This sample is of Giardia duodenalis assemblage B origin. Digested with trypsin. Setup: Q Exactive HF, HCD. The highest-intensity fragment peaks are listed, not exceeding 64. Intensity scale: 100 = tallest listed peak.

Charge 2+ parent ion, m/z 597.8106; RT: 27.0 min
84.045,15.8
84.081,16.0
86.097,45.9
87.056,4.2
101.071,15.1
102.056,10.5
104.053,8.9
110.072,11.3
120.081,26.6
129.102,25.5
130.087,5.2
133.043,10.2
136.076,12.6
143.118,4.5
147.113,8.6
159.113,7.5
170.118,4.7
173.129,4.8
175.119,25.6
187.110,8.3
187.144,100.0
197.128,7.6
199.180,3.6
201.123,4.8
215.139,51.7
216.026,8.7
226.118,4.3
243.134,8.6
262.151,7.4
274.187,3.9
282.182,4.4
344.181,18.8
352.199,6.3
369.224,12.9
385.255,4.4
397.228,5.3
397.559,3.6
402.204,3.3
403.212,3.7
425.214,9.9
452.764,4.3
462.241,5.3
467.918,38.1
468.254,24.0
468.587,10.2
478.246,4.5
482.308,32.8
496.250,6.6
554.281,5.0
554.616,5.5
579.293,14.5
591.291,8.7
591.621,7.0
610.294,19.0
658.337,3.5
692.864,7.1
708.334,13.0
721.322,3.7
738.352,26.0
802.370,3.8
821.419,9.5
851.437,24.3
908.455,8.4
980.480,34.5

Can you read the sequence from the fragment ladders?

Charge 2+ and m/z 597.8106 put the neutral mass of the precursor at 1193.607 Da.

y-ion series, C-terminus onward, starting at 19.018 (water plus a proton):
y1 175.119: +156.101 = R
y2 262.151: +87.032 = S
y3 425.214: +163.063 = Y
y4 496.250: +71.036 = A
y5 610.294: +114.044 = N
y6 738.352: +128.058 = Q
y7 851.437: +113.085 = L/I
y8 980.480: +129.043 = E
Whole peptide (MH+) minus the last y ion: 214.13 = a gap that could be L/I + T

b series | from N-terminus | start H+ (1.007):
b2 215.139: +214.132 = a gap that could be L/I + T
b3 344.181: +129.042 = E

These singly charged ions give only part of the sequence: <gap 214.132>ELQNAYSR. L stands for leucine or isoleucine, which have the same mass.

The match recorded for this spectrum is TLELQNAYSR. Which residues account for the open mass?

TL accounts for the 214.132 gap (calc. 214.132).
Peptide mass: 1193.604 Da (calculated).

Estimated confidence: 0.99
Interpreted peaks: 187.144 a2; 215.139 b2; 86.097 Imm-L/I; 980.480 y8; 738.352 y6; 175.119 y1; 851.437 y7; 610.294 y5; 344.181 b3; 84.045 Imm-E-H2O; 101.071 Imm-Q; 136.076 Imm-Y; 102.056 Imm-E; 425.214 y3; 243.134 internal LE; 197.128 b2-H2O; 262.151 y2; 496.250 y4; 478.246 y4-H2O; 87.056 Imm-N; 721.322 y6-NH3